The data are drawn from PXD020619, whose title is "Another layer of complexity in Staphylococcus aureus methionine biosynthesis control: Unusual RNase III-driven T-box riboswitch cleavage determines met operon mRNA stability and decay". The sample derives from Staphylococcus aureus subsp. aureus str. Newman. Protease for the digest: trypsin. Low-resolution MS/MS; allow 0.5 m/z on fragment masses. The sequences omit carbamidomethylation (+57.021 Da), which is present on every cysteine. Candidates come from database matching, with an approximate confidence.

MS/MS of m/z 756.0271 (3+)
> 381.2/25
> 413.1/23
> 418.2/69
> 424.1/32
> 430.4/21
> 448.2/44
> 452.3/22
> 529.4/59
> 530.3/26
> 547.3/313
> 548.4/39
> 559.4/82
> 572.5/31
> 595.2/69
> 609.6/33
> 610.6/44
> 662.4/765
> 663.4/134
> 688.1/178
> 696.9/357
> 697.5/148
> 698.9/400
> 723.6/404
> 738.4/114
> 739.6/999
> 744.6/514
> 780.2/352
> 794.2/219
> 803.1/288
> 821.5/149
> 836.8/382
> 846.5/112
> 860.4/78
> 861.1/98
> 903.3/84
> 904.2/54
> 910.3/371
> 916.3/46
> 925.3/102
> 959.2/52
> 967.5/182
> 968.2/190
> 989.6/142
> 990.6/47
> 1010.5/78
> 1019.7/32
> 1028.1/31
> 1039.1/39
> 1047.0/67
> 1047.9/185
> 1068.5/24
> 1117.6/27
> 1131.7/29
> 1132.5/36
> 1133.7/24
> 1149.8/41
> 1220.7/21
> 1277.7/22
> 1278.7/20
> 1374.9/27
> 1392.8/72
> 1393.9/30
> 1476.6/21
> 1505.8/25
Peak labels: y3 = 418.2, y4 = 547.3, y5 = 662.4, y6^2 = 381.2, y8 = 989.6, y9 = 1117.6, y9^2 = 559.4, y12^2 = 723.6, y13^2 = 780.2, y14^2 = 836.8, y15^2 = 910.3, y16^2 = 967.5, y17^2 = 1047.9, y17^3 = 698.9, b4 = 448.2, b5 = 595.2, b7 = 821.5, b10 = 1149.8, b11 = 1277.7, b12 = 1392.8, b12^2 = 696.9, b13 = 1505.8, b14^2 = 803.1, b16^2 = 925.3, y4-H2O = 529.4, b10-H2O = 1131.7, b10-NH3 = 1132.5, b12-H2O^2 = 688.1, b13-H2O^2 = 744.6, b14-H2O^2 = 794.2, y4 M+1 = 548.4, y5 M+1 = 663.4, y8 M+1 = 990.6, b10-NH3 M+1 = 1133.7, b11 M+1 = 1278.7, b12 M+1 = 1393.9
Best hit: GDCDFLLNTLKDIVDENER - 0.99
Modified residues: only the fixed ones | Calculated monoisotopic mass: 2265.0583 Da | Precursor mass error: +0.5 ppm | Matched intensity: 71% | Bond coverage: 13 of 18